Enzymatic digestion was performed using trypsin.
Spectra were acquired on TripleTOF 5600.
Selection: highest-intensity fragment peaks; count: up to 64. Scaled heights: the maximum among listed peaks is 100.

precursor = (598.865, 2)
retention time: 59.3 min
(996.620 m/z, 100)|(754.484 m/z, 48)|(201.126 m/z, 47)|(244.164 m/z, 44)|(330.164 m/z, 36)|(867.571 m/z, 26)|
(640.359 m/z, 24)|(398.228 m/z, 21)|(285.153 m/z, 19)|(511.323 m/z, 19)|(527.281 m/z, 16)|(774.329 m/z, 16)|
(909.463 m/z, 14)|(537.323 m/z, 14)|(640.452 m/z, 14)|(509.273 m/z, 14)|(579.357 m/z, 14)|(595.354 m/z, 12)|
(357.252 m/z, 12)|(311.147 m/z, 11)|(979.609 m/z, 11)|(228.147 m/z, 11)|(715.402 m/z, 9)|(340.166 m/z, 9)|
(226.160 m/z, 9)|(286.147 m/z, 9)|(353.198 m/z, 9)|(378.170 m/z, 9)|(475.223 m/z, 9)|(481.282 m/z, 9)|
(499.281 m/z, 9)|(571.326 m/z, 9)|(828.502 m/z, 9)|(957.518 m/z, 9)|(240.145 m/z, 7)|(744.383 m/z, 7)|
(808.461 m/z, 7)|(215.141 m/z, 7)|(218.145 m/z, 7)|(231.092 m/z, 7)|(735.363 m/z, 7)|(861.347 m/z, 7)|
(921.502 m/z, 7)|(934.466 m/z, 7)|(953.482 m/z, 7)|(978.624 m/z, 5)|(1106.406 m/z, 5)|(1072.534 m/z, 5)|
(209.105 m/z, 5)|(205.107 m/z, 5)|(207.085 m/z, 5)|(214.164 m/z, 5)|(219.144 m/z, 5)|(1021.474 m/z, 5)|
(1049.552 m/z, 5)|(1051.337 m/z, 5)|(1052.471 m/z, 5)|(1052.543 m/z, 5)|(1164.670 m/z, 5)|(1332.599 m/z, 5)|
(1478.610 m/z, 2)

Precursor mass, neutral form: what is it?
Take the m/z, subtract 1.00728, multiply what remains by 2, and you get 1195.715 Da.

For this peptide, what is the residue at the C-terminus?
Lysine (K).

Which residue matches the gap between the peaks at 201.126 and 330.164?
Subtraction gives 129.038, which matches the residue mass of glutamate (E) (129.043).

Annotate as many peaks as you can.
ion	m/z
y2 +PK	244.164
y3 +I	357.252
y6 +GII	640.452
y7 +N	754.484
y8 +I	867.571
y9 +E	996.620
b2 +TV	201.126
b3 +E	330.164
y9-H2O	978.624

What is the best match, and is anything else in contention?
TVEINGIIIPK (high, 99%)

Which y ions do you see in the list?
y2, y3, y6, y7, y8 and y9.